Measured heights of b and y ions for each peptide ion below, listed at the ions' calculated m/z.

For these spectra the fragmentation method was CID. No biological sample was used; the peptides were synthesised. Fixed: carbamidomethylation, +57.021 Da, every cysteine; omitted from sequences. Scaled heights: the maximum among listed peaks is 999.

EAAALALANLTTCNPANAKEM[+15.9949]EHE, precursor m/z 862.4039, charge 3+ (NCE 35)
272.124 14 b3
281.102 4 y4^2
343.161 30 b4
414.162 21 y3
445.190 31 y7^2
456.245 65 b5
502.211 58 y8^2
527.282 72 b6
537.730 15 y9^2
561.197 19 y4
586.256 145 y10^2
640.366 125 b7
643.278 137 y11^2
690.240 54 y5
711.404 156 b8
723.293 193 y12^2
773.817 215 y13^2
818.335 123 y6
824.341 390 y14^2
825.446 128 b9
880.883 166 y15^2
889.372 28 y7
937.904 336 y16^2
938.531 514 b10
948.486 32 b19^2
973.423 999 y17^2
1003.415 20 y8
1013.007 18 b20^2
1029.965 757 y18^2
1039.578 65 b11
1074.452 22 y9
1086.525 22 b21^2
1122.025 505 y20^2
1140.626 26 b12
1151.046 8 b22^2
1171.505 18 y10
1193.062 87 y22^2
1219.576 25 b23^2
1285.548 20 y11
1300.657 47 b13
1414.699 22 b14
1511.752 2 b15
1546.626 4 y13
1582.789 7 b16
1647.674 3 y14

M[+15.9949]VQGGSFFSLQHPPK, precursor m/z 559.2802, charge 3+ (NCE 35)
171.113 1 y3^2
239.642 2 y4^2
244.166 12 y2
247.111 71 b2
341.218 112 y3
360.214 4 y6^2
375.170 60 b3
403.730 20 y7^2
432.191 7 b4
477.264 55 y8^2
478.277 18 y4
489.213 5 b5
550.798 121 y9^2
576.245 5 b6
594.314 18 y10^2
606.336 16 y5
622.825 68 y11^2
651.336 606 y12^2
668.311 78 b12^2
715.365 999 y13^2
716.838 182 b13^2
719.420 12 y6
723.313 8 b7
764.899 111 y14^2
765.364 111 b14^2
806.452 21 y7
870.381 6 b8
953.520 9 y8
957.413 3 b9
1070.498 1 b10
1100.589 1 y9
1187.621 1 y10
1198.556 4 b11
1244.642 1 y11
1301.664 1 y12

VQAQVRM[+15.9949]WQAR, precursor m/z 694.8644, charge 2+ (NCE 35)
228.134 476 b2
246.156 142 y2
299.171 290 b3
354.168 53 y5^2
374.215 253 y3
415.221 77 b7^2
427.230 185 b4
432.219 41 y6^2
481.753 345 y7^2
508.261 276 b8^2
526.298 249 b5
560.294 476 y4
581.301 393 y9^2
607.809 469 b10^2
645.330 320 y10^2
682.399 991 b6
707.329 411 y5
829.435 326 b7
863.430 165 y6
962.499 181 y7
1015.514 328 b8
1090.557 32 y8
1143.573 331 b9
1161.595 71 y9
1214.610 999 b10

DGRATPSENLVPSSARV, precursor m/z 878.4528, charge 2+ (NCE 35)
274.187 1 y2
329.157 11 b3
345.224 3 y3
400.194 5 b4
407.688 1 b8^2
432.257 3 y4
501.242 12 b5
519.289 3 y5
521.252 4 b10^2
536.293 1 y10^2
598.294 6 b6
616.341 113 y6
619.312 2 b12^2
628.336 6 y12^2
662.828 1 b13^2
678.859 1 y13^2
685.326 5 b7
706.344 1 b14^2
714.378 2 y14^2
715.410 24 y7
792.429 13 y15^2
814.369 66 b8
819.913 98 b16^2
820.939 999 y16^2
928.412 12 b9
942.537 74 y9
1041.496 24 b10
1071.579 9 y10
1140.564 125 b11
1158.611 7 y11
1237.617 4 b12
1255.664 77 y12
1324.649 4 b13
1356.712 17 y13
1411.681 4 b14
1427.749 32 y14
1482.718 5 b15

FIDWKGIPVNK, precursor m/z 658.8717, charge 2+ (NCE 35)
261.156 203 y2
261.160 203 b2
314.195 3 y6^2
345.684 5 b5^2
360.224 26 y3
374.195 2 b6^2
376.187 238 b3
378.242 7 y7^2
457.277 999 y4
471.282 235 y8^2
479.263 5 b8^2
528.795 493 y9^2
528.797 493 b9^2
562.266 149 b4
570.361 70 y5
585.338 139 y10^2
585.819 139 b10^2
627.382 690 y6
690.361 63 b5
747.382 77 b6
755.477 279 y7
860.466 899 b7
941.557 299 y8
957.519 29 b8
1056.584 535 y9
1056.588 535 b9
1169.668 21 y10
1170.631 128 b10